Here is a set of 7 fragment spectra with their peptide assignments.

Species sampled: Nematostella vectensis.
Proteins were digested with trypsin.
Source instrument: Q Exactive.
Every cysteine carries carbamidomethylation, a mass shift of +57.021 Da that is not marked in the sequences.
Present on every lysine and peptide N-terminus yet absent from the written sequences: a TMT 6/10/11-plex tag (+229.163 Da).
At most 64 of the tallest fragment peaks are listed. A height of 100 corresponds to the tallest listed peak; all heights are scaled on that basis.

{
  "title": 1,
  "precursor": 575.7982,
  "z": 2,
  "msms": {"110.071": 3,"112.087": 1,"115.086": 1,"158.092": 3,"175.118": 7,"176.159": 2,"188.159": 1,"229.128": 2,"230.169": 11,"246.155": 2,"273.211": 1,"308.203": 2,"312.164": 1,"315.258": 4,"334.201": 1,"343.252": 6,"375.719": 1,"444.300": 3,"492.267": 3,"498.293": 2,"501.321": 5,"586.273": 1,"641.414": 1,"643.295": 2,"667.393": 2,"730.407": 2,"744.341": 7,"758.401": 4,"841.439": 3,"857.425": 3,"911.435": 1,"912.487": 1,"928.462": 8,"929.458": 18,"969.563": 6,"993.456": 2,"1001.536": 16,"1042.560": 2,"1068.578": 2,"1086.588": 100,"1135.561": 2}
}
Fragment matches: 230.169 tag ion, 175.118 y1, 744.341 y7-CH4SO, 343.252 b1, 501.321 b3, 758.401 b5, 315.258 a1, 158.092 y1-NH3, 444.300 b2, 841.439 b6-CH4SO, 643.295 y6-CH4SO, 730.407 a5, 246.155 y2, 229.128 y2-NH3, 112.087 imm. R-NH3, 586.273 y5-CH4SO
Proposed peptide: LTGPCM(+15.99)AR
Confidence in the match: fairly confident, 90%
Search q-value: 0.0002

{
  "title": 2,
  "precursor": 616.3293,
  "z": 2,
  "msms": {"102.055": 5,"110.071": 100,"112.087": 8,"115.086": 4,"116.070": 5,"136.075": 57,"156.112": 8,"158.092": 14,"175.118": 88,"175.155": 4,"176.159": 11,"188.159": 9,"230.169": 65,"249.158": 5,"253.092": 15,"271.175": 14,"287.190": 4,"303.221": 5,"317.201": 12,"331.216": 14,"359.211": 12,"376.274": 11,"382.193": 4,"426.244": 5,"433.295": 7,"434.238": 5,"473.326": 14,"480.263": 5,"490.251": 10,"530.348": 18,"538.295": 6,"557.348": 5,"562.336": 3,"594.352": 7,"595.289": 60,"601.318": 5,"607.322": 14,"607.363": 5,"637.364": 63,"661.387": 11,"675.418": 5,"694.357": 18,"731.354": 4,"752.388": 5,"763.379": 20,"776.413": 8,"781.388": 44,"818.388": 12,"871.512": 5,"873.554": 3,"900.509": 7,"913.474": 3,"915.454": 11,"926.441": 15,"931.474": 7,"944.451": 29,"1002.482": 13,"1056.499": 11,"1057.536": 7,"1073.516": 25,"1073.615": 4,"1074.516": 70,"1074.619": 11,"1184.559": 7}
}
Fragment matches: 175.118 y1, 230.169 tag ion, 637.364 y5, 595.289 b3, 136.075 imm. Y, 781.388 b5, 944.451 b6, 763.379 b5-H2O, 694.357 b4, 926.441 b6-H2O, 271.175 y2-NH3, 607.322 parent-H2O^2, 158.092 y1-NH3, 317.201 b1, 915.454 y7, 112.087 imm. R-NH3, 1057.536 b7, 538.295 y4, 480.263 b2, 434.238 y3-NH3, 752.388 y6
Proposed peptide: SYDVSYIR
Confidence in the match: confident, 99%
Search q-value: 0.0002 | From protein: Laminin subunit gamma-1 (NEMVEDRAFT_v1g119462, A7SIF3)

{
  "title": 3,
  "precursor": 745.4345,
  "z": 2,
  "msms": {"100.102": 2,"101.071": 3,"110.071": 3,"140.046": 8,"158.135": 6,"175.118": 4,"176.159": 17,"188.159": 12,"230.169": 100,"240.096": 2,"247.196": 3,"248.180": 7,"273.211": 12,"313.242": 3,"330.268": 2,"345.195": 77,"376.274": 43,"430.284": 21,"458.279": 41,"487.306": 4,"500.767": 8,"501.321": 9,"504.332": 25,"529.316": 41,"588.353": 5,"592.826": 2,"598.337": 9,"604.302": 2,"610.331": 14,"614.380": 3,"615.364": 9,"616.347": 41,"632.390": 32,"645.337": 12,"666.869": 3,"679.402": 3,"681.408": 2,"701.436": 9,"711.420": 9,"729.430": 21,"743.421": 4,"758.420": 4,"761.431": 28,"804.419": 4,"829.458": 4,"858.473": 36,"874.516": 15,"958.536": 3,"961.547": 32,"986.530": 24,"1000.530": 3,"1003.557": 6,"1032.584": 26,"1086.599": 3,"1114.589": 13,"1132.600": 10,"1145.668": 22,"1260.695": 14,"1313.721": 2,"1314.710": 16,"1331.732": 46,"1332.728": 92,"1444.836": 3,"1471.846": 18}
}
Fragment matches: 230.169 tag ion, 345.195 b1, 376.274 y1, 616.347 b4, 529.316 b3, 458.279 b2, 858.473 b6, 632.390 y3, 961.547 y6, 761.431 y4, 1032.584 y7, 504.332 y2, 986.530 b7, 1145.668 y8, 729.430 b5, 430.284 a2, 874.516 y5, 1114.589 b8, 711.420 b5-H2O, 615.364 y3-NH3, 701.436 a5, 598.337 b4-H2O, 501.321 a3, 588.353 a4, 487.306 y2-NH3, 743.421 y4-H2O, 958.536 a7, 1086.599 a8, 614.380 y3-H2O, 101.071 imm. Q
Proposed peptide: DLASLEQQK
Confidence in the match: confident, 99%
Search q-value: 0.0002 | From protein: G-protein coupled receptors family 1 profile domain-containing protein (NEMVEDRAFT_v1g222206, A7T4G9)

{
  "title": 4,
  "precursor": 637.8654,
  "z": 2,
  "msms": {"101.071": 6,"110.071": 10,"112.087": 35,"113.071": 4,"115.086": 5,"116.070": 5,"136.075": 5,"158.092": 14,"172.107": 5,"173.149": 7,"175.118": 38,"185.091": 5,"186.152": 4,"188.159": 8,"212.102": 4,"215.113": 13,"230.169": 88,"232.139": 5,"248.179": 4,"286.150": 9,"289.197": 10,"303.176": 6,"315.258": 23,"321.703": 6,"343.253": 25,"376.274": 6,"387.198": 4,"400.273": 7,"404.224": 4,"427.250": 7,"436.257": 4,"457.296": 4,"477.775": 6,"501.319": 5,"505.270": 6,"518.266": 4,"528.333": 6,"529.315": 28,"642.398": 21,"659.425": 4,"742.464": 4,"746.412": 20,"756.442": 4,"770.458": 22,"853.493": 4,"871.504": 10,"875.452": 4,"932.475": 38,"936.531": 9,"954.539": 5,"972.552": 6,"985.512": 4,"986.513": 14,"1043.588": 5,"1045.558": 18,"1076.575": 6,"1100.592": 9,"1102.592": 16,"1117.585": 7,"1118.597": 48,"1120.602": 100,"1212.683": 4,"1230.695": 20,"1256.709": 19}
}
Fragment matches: 230.169 tag ion, 175.118 y1, 932.475 y9, 112.087 imm. R-NH3, 529.315 b3, 343.253 b1, 315.258 a1, 770.458 b5, 642.398 b4, 746.412 y7, 158.092 y1-NH3, 215.113 y2-NH3, 871.504 b6, 286.150 y3-NH3, 400.273 b2, 303.176 y3, 972.552 b7, 101.071 imm. Q, 505.270 y5, 501.319 a3, 954.539 b7-H2O, 1043.588 b8, 232.139 y2, 853.493 b6-H2O, 404.224 y4, 387.198 y4-NH3, 742.464 a5, 875.452 y8
Proposed peptide: LGELQTTAGR
Confidence in the match: confident, 99%
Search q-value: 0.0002

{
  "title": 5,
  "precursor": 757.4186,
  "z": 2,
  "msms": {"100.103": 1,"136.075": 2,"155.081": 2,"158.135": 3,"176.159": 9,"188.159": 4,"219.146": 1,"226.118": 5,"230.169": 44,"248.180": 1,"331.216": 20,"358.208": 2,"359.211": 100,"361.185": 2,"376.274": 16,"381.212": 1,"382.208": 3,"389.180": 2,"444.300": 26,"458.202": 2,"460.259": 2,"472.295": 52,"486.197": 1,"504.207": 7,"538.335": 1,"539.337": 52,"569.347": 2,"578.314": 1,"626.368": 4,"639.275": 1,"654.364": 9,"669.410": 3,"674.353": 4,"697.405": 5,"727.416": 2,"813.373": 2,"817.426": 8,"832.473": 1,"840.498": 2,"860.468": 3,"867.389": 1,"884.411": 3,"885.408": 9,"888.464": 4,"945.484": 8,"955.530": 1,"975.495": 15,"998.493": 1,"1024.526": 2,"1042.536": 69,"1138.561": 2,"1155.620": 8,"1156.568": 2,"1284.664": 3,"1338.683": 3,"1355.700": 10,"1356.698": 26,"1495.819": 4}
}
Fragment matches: 359.211 b1, 1042.536 y7, 539.337 y2, 472.295 b2, 230.169 tag ion, 444.300 a2, 331.216 a1, 376.274 y1, 975.495 b7, 654.364 y3, 817.426 y4, 945.484 y6, 1155.620 y8, 504.207 internal PGAYD, 697.405 b5, 226.118 internal PGA, 888.464 y5, 626.368 b4, 669.410 a5, 860.468 b6, 155.081 internal PG, 569.347 b3, 1138.561 b8, 1024.526 y7-H2O, 136.075 imm. Y, 389.180 internal PGAY, 578.314 y8^2, 832.473 a6
Proposed peptide: EIPGAYDYK
Confidence in the match: confident, 99%
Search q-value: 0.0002 | From protein: EF-hand domain-containing protein (NEMVEDRAFT_v1g153193, A8DV03)

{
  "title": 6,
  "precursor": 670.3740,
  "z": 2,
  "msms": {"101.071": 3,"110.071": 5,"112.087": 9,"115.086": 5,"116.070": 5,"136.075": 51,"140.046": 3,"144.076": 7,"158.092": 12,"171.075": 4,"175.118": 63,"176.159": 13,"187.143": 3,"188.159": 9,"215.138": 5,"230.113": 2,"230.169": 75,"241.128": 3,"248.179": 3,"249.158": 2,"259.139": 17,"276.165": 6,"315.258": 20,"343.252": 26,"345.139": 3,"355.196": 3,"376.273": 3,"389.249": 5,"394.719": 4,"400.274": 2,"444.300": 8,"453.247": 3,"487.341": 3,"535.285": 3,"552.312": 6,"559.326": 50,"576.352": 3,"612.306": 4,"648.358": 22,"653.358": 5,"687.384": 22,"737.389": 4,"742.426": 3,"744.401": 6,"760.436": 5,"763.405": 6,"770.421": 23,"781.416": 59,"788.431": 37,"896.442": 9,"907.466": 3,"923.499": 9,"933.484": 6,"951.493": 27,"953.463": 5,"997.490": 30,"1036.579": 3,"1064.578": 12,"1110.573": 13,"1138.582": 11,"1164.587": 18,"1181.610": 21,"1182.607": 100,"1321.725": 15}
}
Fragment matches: 230.169 tag ion, 175.118 y1, 781.416 y6, 136.075 imm. Y, 559.326 b3, 788.431 b5, 997.490 y8, 951.493 b6, 343.252 b1, 770.421 b5-H2O, 687.384 b4, 315.258 a1, 259.139 y2-NH3, 1064.578 b7, 158.092 y1-NH3, 896.442 y7, 923.499 a6, 112.087 imm. R-NH3, 444.300 b2, 933.484 b6-H2O, 276.165 y2, 763.405 y6-H2O, 552.312 y4, 653.358 y5, 760.436 a5, 215.138 internal LT, 389.249 y3, 345.139 internal TDQ, 1036.579 a7, 535.285 y4-NH3, 187.143 internal LT-CO, 101.071 imm. Q, 230.113 internal QT
Proposed peptide: LTDQTYLTR
Confidence in the match: confident, 99%
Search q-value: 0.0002 | From protein: Septin-type G domain-containing protein (NEMVEDRAFT_v1g240575, A7RTI7)

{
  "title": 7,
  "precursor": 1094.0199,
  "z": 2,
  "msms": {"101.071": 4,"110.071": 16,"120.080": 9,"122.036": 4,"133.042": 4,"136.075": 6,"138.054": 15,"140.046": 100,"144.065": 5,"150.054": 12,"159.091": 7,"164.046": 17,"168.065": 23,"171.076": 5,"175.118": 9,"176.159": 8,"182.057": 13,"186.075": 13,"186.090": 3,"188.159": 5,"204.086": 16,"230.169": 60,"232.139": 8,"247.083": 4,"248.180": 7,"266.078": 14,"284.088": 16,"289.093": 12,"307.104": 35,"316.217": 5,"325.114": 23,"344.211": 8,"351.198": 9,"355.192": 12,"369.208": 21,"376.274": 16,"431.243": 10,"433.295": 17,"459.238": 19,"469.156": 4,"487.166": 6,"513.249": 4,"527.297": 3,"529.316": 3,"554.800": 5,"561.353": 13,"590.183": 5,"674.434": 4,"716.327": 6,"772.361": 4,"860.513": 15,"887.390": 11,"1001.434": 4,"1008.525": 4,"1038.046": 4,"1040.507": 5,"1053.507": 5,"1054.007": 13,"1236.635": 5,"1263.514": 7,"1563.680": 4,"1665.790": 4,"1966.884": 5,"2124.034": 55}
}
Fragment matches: 230.169 tag ion, 459.238 b2, 433.295 y2, 376.274 y1, 860.513 y5, 561.353 y3, 887.390 b6-CH4SO, 431.243 a2, 120.080 imm. F, 344.211 b1, 159.091 imm. W, 316.217 a1, 101.071 imm. Q, 674.434 y4, 1001.434 b7-CH4SO, 772.361 b5-CH4SO
Proposed peptide: NDM(+15.99)TEDNFDWLQGK
Confidence in the match: confident, 99%
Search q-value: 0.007 | From protein: Uncharacterized protein (NEMVEDRAFT_v1g198667, A7RL30)